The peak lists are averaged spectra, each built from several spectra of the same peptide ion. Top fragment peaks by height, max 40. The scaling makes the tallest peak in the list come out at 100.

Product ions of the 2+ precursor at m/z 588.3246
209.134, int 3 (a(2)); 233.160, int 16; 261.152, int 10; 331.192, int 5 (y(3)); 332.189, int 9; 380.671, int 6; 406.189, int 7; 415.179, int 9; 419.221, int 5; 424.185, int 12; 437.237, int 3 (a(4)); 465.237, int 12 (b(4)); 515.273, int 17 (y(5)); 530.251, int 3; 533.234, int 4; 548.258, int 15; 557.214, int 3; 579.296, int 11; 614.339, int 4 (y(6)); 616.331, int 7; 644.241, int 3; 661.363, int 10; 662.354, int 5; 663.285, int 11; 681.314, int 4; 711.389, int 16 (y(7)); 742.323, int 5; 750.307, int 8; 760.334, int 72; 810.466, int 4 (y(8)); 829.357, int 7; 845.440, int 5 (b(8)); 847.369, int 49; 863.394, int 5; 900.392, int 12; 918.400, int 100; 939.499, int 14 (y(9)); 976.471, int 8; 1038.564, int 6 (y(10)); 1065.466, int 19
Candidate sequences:
1. HVEVPVPSPSK [99%]
Explained intensity: 17%

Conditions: Sample species: Zea mays. Fragment ions were generated by CID.